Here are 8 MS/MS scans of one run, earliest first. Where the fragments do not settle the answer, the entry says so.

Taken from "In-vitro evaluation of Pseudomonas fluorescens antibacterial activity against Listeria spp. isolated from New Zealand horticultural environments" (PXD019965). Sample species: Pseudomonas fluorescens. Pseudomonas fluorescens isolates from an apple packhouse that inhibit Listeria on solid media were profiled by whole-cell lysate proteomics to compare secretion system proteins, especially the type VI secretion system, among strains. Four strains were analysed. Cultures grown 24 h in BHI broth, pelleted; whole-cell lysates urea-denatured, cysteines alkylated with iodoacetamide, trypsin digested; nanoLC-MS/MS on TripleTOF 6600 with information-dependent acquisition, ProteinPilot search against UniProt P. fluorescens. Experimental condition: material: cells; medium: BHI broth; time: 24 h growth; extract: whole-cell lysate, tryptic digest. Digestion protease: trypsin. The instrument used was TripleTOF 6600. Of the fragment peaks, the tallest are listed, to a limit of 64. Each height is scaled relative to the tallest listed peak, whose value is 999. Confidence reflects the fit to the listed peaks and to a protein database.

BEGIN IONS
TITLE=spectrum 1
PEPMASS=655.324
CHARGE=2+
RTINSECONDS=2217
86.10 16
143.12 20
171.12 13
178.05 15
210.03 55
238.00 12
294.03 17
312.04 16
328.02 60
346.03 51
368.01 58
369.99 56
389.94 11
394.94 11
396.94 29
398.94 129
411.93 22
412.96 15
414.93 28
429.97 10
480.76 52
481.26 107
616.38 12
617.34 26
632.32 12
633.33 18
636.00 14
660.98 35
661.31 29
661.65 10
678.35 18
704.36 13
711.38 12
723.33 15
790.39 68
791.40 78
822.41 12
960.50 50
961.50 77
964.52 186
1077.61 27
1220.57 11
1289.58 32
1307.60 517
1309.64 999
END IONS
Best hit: RNETTEIGAYR, possible
Ion assignments:
ion	m/z
immonium L/I	86.10
y7-H2O+	791.40
p+	1309.64

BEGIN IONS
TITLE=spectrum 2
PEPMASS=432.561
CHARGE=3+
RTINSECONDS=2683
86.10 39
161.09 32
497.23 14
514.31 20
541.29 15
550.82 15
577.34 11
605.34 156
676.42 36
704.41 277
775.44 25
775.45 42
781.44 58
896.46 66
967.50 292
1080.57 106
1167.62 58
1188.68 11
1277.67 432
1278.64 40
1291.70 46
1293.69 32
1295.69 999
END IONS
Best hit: QSIADSYSIRR, confident
Elemental formula: C54H90N18O19; Protein's organism: Pseudomonas fluorescens
Ion assignments:
ion	m/z
immonium L/I	86.10
b5-H2O+	497.23
y4-NH3+	514.31
y6+	781.44
y7+	896.46
y8+	967.50
y9+	1080.57
y10+	1167.62

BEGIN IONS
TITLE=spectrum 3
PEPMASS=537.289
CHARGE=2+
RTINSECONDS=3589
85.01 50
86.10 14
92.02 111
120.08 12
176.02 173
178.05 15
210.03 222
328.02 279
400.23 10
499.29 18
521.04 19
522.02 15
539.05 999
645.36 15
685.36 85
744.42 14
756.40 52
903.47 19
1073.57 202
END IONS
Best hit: GLFAGEVGAPR, probable
Elemental formula: C48H76N14O14
Ion assignments:
ion	m/z
immonium L/I	86.10
immonium F	120.08
y4+	400.23
y5+	499.29
y7+	685.36
y8+	756.40
y9+	903.47
p+	1073.57

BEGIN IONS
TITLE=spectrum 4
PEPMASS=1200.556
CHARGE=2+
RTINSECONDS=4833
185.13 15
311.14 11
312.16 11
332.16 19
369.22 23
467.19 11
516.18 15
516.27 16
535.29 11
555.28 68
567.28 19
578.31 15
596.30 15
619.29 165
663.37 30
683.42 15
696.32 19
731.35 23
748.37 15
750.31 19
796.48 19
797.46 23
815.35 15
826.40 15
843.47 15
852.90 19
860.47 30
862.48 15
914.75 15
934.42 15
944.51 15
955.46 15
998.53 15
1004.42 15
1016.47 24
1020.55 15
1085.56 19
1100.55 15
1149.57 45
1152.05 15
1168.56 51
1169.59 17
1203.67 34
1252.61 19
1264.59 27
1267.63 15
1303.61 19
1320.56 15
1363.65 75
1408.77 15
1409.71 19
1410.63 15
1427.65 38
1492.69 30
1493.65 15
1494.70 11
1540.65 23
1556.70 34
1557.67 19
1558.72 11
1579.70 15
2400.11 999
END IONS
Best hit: AITTFYFEYDSSDLKPEAM[Oxidation]R, probable
Elemental formula: C108H158N24O36S
Ion assignments:
ion	m/z
b2+	185.13
b4-H2O+	369.22
b5-H2O+	516.27
y5+	619.29
b7-H2O+	826.40
y7+	860.47
b8-H2O+	955.46
y9-CH4SO+	998.53
y10-CH4SO+	1085.56
y10+	1149.57
p-CH4SO++	1168.56
y11+	1264.59
b11-H2O+	1320.56
y12-CH4SO+	1363.65
y12-NH3+	1410.63
y12+	1427.65
b13+	1540.65
y13+	1556.70
p+	2400.11

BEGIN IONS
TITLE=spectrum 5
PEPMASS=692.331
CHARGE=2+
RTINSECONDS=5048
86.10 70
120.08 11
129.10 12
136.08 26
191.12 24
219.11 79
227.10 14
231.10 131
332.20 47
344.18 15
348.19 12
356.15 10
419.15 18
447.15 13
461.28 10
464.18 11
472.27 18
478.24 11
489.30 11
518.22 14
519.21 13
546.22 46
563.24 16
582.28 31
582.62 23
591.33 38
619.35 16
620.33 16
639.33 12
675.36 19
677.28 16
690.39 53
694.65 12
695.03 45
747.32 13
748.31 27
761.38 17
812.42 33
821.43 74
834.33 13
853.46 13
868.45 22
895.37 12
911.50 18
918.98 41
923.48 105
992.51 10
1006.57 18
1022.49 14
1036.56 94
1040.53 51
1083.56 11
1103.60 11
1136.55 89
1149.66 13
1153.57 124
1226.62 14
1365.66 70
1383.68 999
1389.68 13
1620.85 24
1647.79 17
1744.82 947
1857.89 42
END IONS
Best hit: QGDYVMAFKLPD, confident
Elemental formula: C63H94N14O19S
Ion assignments:
ion	m/z
immonium L/I	86.10
immonium F	120.08
immonium Y	136.08
y2+	231.10
y3+	344.18
b4-NH3+	447.15
b4+	464.18
y4+	472.27
b5-NH3+	546.22
b5+	563.24
y5+	619.35
y6+	690.39
b7-H2O+	747.32
b7-NH3+	748.31
y7+	821.43
b8-NH3+	895.37
b9-H2O+	1022.49
y9+	1083.56
b10-NH3+	1136.55
b10+	1153.57

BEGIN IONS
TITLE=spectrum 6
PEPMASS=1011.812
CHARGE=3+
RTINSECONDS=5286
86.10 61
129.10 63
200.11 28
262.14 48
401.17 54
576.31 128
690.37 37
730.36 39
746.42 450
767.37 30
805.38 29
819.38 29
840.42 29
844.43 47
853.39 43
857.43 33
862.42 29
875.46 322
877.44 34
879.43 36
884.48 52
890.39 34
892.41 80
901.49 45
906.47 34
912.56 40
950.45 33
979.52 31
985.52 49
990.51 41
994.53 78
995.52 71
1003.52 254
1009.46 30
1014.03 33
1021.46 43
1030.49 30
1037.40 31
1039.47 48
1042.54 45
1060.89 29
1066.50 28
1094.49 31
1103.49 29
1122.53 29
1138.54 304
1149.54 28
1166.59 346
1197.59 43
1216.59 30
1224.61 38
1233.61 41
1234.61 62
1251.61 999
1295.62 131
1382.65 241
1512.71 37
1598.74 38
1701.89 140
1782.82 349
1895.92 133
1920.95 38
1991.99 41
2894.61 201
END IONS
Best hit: FNFDNKSWVLPSSESEYQEGINSLSR, probable
Elemental formula: C134H197N35O46
Ion assignments:
ion	m/z
immonium L/I	86.10
internal PSSE	401.17
y5+	576.31
y7+	746.42
b7+	853.39
y8-H2O+	857.43
y8+	875.46
y9-H2O+	985.52
y9+	1003.52
b8-H2O+	1021.46
b8+	1039.47
b9+	1138.54
y10-NH3+	1149.54
y10+	1166.59
b10-H2O+	1233.61
b10-NH3+	1234.61
b10+	1251.61
y11+	1295.62
y12+	1382.65
y14+	1598.74
y16+	1782.82
y17+	1895.92

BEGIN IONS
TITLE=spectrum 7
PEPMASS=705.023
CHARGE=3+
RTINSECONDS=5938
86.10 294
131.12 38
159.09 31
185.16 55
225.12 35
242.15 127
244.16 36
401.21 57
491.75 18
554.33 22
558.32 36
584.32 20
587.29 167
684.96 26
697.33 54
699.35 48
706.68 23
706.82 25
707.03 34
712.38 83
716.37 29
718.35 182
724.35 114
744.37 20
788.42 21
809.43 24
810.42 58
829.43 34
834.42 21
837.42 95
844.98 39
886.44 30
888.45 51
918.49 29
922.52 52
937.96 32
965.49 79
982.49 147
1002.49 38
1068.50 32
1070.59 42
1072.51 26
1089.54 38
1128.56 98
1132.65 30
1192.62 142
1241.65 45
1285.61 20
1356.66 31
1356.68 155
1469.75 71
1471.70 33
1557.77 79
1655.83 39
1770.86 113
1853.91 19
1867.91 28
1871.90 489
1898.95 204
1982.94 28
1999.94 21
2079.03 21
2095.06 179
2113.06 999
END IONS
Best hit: LQTDWIDLYQLHWPER, probable; alternatively LQTDWLDLYQLHWPER, unlikely
Elemental formula: C99H141N25O27
Ion assignments (top candidate):
ion	m/z
immonium L/I	86.10
immonium W	159.09
b2-NH3+	225.12
b2+	242.15
y3+	401.21
y4+	587.29
p-NH3+++	699.35
y5+	724.35
y7+	965.49
y8+	1128.56
y9+	1241.65
y10+	1356.68
y11+	1469.75
y12+	1655.83
y13+	1770.86
y14-H2O+	1853.91
y14+	1871.90
y15-NH3+	1982.94
y15+	1999.94

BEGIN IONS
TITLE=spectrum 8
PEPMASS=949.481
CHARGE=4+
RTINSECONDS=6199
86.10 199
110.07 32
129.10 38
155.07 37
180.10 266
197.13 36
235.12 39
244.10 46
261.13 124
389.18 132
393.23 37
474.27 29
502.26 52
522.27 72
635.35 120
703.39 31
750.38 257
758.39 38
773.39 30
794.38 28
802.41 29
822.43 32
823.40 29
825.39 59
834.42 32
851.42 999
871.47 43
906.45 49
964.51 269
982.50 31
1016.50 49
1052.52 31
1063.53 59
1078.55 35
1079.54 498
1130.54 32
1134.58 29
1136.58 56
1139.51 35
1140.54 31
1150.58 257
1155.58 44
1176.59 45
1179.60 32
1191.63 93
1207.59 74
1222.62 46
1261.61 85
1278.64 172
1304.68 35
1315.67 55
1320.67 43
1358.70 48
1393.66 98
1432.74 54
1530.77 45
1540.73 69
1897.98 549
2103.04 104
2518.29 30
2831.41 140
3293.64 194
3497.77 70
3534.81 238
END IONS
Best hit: LM[Oxidation]QIGAAGLHASWLNIPHVTQFDQADITDLEAFR, confident
Elemental formula: C170H260N46O51S; Protein's organism: Pseudomonas fluorescens
Ion assignments:
ion	m/z
immonium L/I	86.10
immonium H	110.07
b2-CH4SO+	197.13
internal PH	235.12
b2+	261.13
b3+	389.18
y3+	393.23
a4+	474.27
b4+	502.26
y4+	522.27
y5+	635.35
y6+	750.38
b8+	758.39
y7+	851.42
b9+	871.47
y8+	964.51
y9+	1079.54
y10+	1150.58
b33+++	1207.59
y11-NH3+	1261.61
y11+	1278.64
b25++	1358.70
y12+	1393.66
y13+	1540.73
y18+	2103.04
b26+	2831.41
y30+	3293.64
y32+	3534.81